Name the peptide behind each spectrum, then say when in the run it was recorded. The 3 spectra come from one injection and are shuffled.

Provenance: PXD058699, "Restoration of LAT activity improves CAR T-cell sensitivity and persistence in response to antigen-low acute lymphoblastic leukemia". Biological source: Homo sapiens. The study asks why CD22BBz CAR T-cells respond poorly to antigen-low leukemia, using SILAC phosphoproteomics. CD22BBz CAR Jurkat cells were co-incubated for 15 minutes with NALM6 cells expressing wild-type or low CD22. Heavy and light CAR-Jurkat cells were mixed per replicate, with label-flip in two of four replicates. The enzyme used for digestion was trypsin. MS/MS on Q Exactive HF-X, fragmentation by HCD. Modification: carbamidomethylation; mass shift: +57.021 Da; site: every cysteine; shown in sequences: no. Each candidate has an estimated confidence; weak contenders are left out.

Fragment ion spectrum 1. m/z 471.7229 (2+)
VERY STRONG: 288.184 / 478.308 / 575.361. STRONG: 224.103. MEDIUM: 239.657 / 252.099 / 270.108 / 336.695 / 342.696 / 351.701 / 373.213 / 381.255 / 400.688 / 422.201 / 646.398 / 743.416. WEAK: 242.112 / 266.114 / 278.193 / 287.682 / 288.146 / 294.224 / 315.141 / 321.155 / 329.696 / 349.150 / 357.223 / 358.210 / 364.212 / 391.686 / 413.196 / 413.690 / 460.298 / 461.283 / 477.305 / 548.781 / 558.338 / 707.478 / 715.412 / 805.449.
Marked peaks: y2 +LR[Label:13C(6)] at 294.224; y3 +S at 381.255; y4 +P at 478.308; y4++ at 239.657; y5 +P at 575.361; y5++ at 288.184; y6 +A at 646.398; y4-H2O at 460.298; y4-NH3 at 461.283; y5-NH3 at 558.338; y7-H3PO4 at 715.412; y7-H3PO4++ at 358.210; b3-H3PO4 at 270.108
Sequence: ES[Phospho]APPSLR[Label:13C(6)] 99%
RT (min): 29.3

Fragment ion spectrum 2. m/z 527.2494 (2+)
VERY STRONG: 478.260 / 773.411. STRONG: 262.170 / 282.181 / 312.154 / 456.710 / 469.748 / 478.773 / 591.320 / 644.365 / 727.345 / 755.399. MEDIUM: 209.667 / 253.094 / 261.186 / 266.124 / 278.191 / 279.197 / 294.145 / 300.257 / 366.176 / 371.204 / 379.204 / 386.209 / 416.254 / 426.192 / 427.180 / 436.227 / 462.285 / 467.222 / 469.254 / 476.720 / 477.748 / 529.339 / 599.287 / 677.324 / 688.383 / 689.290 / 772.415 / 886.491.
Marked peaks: y2 +QK[Label:2H(4)] at 279.197; y3 +H at 416.254; y4 +L at 529.339; y5 +D at 644.365; y6 +E at 773.411; y7 +L at 886.491; y2-H2O at 261.186; y2-NH3 at 262.170; y6-H2O at 755.399; b3-H3PO4 at 312.154; b4-H3PO4 at 427.180; b6-H3PO4 at 677.324; a2 at 253.094; prec-H3PO4++ at 478.260; internal HQ at 266.124; internal DLH at 366.176
Sequence: S[Phospho]LEDLHQK[Label:2H(4)] 99%
RT (min): 14.9

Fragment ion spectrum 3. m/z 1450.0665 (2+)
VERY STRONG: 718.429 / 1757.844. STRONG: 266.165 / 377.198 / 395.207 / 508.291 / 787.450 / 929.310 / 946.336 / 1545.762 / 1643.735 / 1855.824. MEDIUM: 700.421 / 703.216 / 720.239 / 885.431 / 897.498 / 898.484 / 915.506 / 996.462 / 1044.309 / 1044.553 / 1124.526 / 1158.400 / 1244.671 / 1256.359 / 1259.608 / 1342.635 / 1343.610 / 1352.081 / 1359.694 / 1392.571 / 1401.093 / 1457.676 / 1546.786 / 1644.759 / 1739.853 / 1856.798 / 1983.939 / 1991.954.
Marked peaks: y2 +DK[Label:2H(4)] at 266.165; y3 +E at 395.207; y4 +L at 508.291; y6 +PL at 718.429; y7 +S[Phospho] at 885.431; y11 at 1342.635; y12 +D at 1457.676; y14 +GE at 1643.735; y16 +PD at 1855.824; b9 at 1044.309; y3-H2O at 377.198; y6-H2O at 700.421; y7-H3PO4 at 787.450; y8-H3PO4 at 915.506; y8-NH3 at 996.462; y9-H3PO4 at 1044.553; y9-H2O at 1124.526; y11-H3PO4 at 1244.671; y12-H3PO4 at 1359.694; y14-H3PO4 at 1545.762; y16-H3PO4 at 1757.844; y18-H3PO4 at 1983.939; b7-H3PO4 at 720.239; b9-H3PO4 at 946.336; b11-H3PO4 at 1158.400; prec-H3PO4++ at 1401.093
Sequence: GFNGCDS[Phospho]PEPDGEDSLEQS[Phospho]PLLEDK[Label:2H(4)] 99%
RT (min): 96.6